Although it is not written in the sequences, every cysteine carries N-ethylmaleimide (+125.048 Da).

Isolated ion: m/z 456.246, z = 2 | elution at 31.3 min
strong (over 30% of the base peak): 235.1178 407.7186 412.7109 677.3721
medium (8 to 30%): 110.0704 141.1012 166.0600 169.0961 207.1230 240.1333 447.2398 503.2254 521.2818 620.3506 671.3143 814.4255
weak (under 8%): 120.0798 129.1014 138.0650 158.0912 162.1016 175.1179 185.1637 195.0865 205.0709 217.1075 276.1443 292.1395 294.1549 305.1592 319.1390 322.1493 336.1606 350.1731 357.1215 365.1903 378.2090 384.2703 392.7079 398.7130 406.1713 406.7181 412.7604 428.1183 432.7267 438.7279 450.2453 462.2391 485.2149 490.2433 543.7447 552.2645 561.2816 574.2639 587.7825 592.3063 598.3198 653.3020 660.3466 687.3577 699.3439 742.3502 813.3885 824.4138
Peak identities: 175.1179 y1+ +R | 450.2453 y3+ +QF | 521.2818 y4+ +A | 620.3506 y5+ +V | 677.3721 y6+ +G | 814.4255 y7+ +H | 407.7186 y7++ | 235.1178 b2+ +PH | 292.1395 b3+ +G | 158.0912 y1-NH3+ | 305.1592 y2-NH3+ | 660.3466 y6-NH3+ | 217.1075 b2-H2O+ | 207.1230 a2+ | 447.2398 precursor-H2O++ | 195.0865 HG internal | 294.1549 HGV internal | 365.1903 HGVA internal | 110.0704 imm. H | 120.0798 imm. F
Proposed sequence: PHGVAQFR - 0.99
Modified residues: none; Elemental formula: C41H62N14O10; Matched intensity: 50%; Cleavages seen: 6 of 7; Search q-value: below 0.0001; Neutral mass: 910.477 Da; Termini: one end was not made by the enzyme; Residues the ladder does not order: Q6-F7

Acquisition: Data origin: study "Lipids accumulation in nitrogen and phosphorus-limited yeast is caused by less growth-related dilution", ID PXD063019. The study covers Yarrowia lipolytica and Rhodotorula toruloides. Experimental condition: strain: IFO0880; material: cells; method: label-free data-dependent acquisition, Orbitrap Fusion Lumos. Cleavage enzyme: trypsin. Fragmentation was done with HCD.